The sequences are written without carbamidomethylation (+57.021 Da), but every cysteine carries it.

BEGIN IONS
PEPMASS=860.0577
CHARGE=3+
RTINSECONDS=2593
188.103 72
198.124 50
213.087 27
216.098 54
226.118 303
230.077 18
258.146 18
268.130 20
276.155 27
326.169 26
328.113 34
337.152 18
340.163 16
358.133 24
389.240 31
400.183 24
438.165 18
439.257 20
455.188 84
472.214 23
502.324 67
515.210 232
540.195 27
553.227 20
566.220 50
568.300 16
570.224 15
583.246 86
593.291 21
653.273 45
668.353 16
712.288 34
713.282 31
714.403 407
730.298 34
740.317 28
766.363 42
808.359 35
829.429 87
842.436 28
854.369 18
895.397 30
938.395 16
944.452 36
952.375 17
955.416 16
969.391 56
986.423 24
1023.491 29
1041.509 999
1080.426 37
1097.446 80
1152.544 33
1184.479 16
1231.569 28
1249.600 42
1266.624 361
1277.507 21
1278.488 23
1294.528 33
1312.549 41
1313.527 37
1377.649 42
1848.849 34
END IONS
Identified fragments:
276.155: y2 +EK
389.240: y3 +L
502.324: y4 +L
714.403: y6 +PD
829.429: y7 +D
944.452: y8 +D
1041.509: y9 +P
1266.624: y11 +PQ
1848.849: y16
216.098: b2 +NT
400.183: b4 +PS
730.298: b7 +TND
955.416: b9 +PQ
1184.479: b11 +ND
1312.549: b12 +Q
258.146: y2-18
1023.491: y9-18
1152.544: y10-17
1249.600: y11-17
1377.649: y12-17
712.288: b7-18
713.282: b7-17
938.395: b9-17
1294.528: b12-18
188.103: a2
854.369: prec-17^3
198.124: PQ-28 internal
213.087: DP internal
226.118: PQ internal
230.077: ND internal
326.169: PDL internal
328.113: PDD internal
340.163: PQN internal
358.133: QND internal
439.257: PDLL internal
455.188: NDPQ internal
515.210: PSTND internal
540.195: PDDPD internal
553.227: PQPDD internal
568.300: PDLLE internal
583.246: PQNDQ internal
653.273: PDDPDL internal
Matches:
1. NTPSTNDPQNDQPQPDDPDLLEK (0.99)
Mods: none
Calculated monoisotopic mass: 2577.1467 Da
Error: +1.8 ppm
Share of listed intensity explained: 84%
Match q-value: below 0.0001
Source protein: Uncharacterized protein (SMACR_01112, A0A8S8ZTW9)
Protein positions: 57-79
Species: Sordaria macrospora
Order taken from the database: N1-T2, P3-S4, T5-D7, P8-Q9, N10-D11, P13-Q14, P18-D19, E22-K23

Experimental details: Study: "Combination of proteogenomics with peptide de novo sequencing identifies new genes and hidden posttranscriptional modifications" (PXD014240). Sample origin: Sordaria macrospora. The protease used was trypsin.